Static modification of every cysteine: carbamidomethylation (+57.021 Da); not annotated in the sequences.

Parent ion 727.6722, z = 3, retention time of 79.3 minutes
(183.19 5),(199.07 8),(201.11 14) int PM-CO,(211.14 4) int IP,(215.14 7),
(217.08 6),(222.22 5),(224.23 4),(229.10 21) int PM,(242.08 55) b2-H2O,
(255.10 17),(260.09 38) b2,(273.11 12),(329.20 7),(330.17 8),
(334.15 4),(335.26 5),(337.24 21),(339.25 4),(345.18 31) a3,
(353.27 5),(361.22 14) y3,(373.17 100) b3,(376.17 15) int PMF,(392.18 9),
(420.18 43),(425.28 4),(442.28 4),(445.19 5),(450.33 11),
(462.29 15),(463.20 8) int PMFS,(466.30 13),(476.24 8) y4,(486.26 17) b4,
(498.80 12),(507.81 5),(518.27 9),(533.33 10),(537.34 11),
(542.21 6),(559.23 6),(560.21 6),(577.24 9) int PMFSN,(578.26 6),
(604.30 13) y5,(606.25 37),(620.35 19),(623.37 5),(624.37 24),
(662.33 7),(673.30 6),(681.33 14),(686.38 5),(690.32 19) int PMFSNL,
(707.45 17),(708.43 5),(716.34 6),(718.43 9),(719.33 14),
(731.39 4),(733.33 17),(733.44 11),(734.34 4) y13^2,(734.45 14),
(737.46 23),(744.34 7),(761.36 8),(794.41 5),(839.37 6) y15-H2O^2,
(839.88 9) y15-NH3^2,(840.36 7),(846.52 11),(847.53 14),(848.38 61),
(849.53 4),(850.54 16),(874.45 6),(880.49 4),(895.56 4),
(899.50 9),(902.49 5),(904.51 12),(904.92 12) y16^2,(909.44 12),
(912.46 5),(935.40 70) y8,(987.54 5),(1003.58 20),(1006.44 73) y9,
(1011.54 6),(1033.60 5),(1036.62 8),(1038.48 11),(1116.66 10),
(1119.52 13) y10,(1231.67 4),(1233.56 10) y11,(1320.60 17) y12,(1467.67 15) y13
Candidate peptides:
1) (+43.01)-SEIIPMFSNLASDEQDSVR	secure, 98%
Chemical formula: C91H145N25O35S | Monoisotopic mass: 2180.0056 Da | Error: -4.9 ppm | Bond coverage: 12 of 18 | Protein match: Serine/threonine-protein phosphatase 2A 65 kDa regulatory subunit A alpha isoform (PPP2R1A, P30153) | Location: 203-221 | Measured neutral mass: 2179.995 Da | Order not fixed by the main ion series: S1-E2, P5-M6, S12-E14, S17-R19

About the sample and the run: The sample was sourced from Homo sapiens. Sample conditions: strain: BT-474; material: cultured breast cancer cells; extract: full proteome, hydrophilic strong anion exchange fractionation; fraction: 16. Digestion of the proteins employed trypsin. Fragmentation | HCD.